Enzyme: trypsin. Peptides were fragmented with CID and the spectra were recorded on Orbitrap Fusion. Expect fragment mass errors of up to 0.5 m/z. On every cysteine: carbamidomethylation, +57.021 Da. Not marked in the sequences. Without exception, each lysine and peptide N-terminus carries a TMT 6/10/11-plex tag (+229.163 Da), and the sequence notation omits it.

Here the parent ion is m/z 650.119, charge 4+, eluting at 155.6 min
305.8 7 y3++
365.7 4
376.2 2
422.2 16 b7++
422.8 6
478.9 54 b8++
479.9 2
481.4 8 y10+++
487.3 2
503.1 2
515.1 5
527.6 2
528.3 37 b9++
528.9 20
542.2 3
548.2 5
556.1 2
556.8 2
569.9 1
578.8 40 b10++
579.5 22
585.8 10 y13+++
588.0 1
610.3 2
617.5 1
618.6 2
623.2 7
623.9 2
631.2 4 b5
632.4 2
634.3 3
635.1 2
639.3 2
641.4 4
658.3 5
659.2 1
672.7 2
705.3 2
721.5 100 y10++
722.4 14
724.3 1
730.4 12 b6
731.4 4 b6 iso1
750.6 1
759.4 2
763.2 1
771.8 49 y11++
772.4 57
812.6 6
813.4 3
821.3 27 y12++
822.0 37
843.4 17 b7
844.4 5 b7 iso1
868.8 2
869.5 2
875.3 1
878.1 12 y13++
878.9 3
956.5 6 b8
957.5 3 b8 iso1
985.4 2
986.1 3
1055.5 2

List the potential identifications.
GTVSGVLLVTPNNIMFDPHK
Match confidence: 0.99

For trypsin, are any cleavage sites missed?
Count: 0.

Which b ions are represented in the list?
b5, b6, b7, b8, b9 and b10.